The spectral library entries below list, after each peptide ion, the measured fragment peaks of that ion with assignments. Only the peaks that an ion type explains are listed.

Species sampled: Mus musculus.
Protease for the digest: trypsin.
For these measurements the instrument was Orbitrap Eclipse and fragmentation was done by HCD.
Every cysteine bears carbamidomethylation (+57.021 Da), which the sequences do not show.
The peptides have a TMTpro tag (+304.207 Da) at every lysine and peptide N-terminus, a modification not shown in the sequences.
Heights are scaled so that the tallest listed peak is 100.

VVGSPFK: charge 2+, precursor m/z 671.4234
305.215 34 whole tag
376.288 39 a1
404.283 84 b1
451.320 44 y1
475.356 5 a2
503.351 40 b2
560.373 22 b3
598.389 7 y2
619.410 15 a4
629.395 7 b4-H2O
647.405 50 b4
662.418 6 precursor-H2O(2+)
695.442 100 y3
782.473 21 y4
821.484 4 y5-H2O
839.494 54 y5
863.531 5 a6
891.525 13 b6
938.563 51 y6
Confidence in the match: 0.99